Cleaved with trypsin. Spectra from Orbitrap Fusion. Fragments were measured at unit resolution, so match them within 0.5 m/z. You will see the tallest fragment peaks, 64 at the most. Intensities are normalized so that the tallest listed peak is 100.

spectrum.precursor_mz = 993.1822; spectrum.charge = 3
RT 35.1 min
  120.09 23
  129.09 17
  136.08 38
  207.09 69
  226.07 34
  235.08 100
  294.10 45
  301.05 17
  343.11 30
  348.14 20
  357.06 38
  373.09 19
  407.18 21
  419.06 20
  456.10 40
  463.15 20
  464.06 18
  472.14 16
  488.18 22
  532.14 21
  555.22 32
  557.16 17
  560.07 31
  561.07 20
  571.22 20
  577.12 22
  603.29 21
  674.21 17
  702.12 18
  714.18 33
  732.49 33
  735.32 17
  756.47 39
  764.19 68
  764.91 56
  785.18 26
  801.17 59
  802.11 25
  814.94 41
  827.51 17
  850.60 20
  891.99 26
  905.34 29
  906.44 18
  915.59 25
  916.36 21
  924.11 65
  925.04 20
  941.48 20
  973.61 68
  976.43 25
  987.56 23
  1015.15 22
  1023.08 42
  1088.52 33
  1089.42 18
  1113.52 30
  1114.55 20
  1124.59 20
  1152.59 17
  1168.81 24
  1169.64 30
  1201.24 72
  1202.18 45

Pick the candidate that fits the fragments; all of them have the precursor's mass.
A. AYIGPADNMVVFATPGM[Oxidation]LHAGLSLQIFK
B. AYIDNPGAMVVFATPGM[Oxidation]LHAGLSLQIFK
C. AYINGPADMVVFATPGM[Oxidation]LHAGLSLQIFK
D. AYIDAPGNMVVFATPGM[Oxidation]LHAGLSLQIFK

Select B (AYIDNPGAMVVFATPGM[Oxidation]LHAGLSLQIFK). Totals of matched b and y ions: 17 for A, 23 for B, 17 for C and 18 for D.

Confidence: high, 98%
Interpreted peaks: {"120.09": "imm(F)", "129.09": "y(1)-H2O", "136.08": "imm(Y)", "207.09": "a(2)", "235.08": "b(2)", "294.10": "y(2)", "348.14": "b(3)", "407.18": "y(3)", "463.15": "b(4)", "577.12": "b(5)", "674.21": "b(6)", "735.32": "y(6)", "764.19": "y(14)^2+", "801.17": "y(23)^3+", "814.94": "y(15)^2+", "850.60": "y(16)^2+", "905.34": "y(8) or a(9)", "924.11": "y(17)^2+", "973.61": "y(18)^2+", "976.43": "y(9)", "1023.08": "y(19)^2+", "1088.52": "y(20)^2+", "1113.52": "y(10) or b(11)-H2O", "1124.59": "y(21)^2+", "1152.59": "y(22)^2+", "1201.24": "y(23)^2+"}